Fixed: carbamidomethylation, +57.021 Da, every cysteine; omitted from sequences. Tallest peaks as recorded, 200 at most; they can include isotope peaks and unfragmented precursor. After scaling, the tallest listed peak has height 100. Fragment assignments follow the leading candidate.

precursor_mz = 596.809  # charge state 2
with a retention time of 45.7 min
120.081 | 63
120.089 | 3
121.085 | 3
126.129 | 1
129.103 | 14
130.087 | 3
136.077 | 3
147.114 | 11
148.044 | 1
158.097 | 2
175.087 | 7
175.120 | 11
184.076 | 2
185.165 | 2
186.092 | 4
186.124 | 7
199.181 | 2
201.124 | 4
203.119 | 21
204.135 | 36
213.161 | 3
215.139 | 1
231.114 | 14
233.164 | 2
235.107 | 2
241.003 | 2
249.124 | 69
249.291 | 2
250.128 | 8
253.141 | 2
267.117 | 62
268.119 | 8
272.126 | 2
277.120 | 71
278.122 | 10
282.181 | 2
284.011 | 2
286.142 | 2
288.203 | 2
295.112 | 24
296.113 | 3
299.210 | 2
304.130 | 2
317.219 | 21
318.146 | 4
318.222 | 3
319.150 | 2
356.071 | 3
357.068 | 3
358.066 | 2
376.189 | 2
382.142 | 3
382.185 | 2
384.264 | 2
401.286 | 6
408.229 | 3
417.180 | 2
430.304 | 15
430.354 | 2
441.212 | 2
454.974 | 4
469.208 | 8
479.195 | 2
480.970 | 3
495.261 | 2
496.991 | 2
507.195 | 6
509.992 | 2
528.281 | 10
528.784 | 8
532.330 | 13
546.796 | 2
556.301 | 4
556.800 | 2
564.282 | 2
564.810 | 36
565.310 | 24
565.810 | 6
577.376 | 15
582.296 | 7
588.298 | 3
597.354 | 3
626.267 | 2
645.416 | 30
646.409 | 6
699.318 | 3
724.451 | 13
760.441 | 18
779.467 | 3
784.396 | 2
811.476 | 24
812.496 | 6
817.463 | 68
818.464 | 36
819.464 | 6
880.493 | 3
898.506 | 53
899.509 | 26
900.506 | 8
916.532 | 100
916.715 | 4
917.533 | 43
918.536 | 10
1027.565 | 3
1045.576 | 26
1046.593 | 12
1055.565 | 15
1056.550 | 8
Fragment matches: immonium F (120.081) | a2 (267.117) | y8 (898.506) | p-64^2+ (564.810) | y2 (204.135) | y9 (1045.576) | y8 M+1 (899.509) | b2 (295.112) | p-64^2+ M+1 (565.310) | y7 (811.476) | y3 (317.219) | y4 (430.304) | y5 (577.376) | y1-18 (129.103) | b2-64 (231.114) | y1 (147.114) | int FSSF (469.208) | a2 M+1 (268.119) | y8 M+2 (900.506) | y2-18 (186.124) | p-64^2+ M+2 (565.810) | b3-64 (318.146) | y1-17 (130.087) | p-17^2+ (588.298) | b3 (382.142) | y3 M+1 (318.222) | immonium F M+1 (121.085) | b2 M+1 (296.113) | int FFL (408.229) | y9-18 (1027.565) | y8-18 (880.493) | b6-64 (699.318) | int SFFL (495.261) | y3-18 (299.210)
Match: M(+15.99)FSSFFLLGK
Match confidence: secure
Also possible: none close
Molecular formula: C58H85N11O14S; Explained intensity: 43%; Cleavages seen: 8 of 9; From protein: Membrane-bound transcription factor site-2 protease (MBTPS2, O43462); Location: 87-96; Organism: Homo sapiens; Neutral mass: 1191.603 Da; Order not shown by the fragments: S4-F5

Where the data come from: The specimen is from Homo sapiens. Fragmentation by HCD.